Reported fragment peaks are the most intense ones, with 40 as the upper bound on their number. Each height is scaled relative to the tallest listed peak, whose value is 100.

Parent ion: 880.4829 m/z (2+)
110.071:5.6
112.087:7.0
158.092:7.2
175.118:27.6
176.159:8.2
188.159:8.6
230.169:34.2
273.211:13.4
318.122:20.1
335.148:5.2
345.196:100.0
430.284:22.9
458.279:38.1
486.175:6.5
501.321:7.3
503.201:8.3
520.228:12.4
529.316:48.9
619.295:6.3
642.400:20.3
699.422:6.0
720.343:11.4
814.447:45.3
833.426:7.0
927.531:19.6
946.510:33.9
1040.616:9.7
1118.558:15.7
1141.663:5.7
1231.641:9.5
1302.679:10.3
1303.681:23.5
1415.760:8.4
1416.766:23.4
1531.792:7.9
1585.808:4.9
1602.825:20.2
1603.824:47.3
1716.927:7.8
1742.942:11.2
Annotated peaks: 175.118 [y1 +R]; 335.148 [y2 +C(+57.02)]; 520.228 [y4 +GQ]; 619.295 [y5 +V]; 720.343 [y6 +T]; 833.426 [y7 +I]; 946.510 [y8 +L]; 1118.558 [y10 +GD]; 1231.641 [y11 +L]; 1302.679 [y12 +A]; 1415.760 [y13 +I]; 345.196 [b1 +(+229.16)-D]; 458.279 [b2 +I]; 529.316 [b3 +A]; 642.400 [b4 +L]; 699.422 [b5 +G]; 814.447 [b6 +D]; 927.531 [b7 +L]; 1040.616 [b8 +I]; 1141.663 [b9 +T]; 158.092 [y1-NH3]; 318.122 [y2-NH3]; 503.201 [y4-NH3]; 430.284 [a2]; 501.321 [a3]; 112.087 [R-NH3 immonium]; 230.169 [tag ion]
Interpretation: (+229.16)-DIALGDLITVGQC(+57.02)R
Conf.: 99%
Cleavages seen: 12 of 13
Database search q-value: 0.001
Protein: Small ribosomal subunit protein uS17 (NEMVEDRAFT_v1g239074, A7RL80)
Organism: Nematostella vectensis
Order not fixed by the main ion series: G11-Q12

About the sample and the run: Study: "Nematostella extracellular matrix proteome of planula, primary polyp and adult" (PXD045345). Sample species: Nematostella vectensis. Sample details: material: decellularized mesoglea (extracellular matrix). Protease used: trypsin. Acquisition was done on Q Exactive.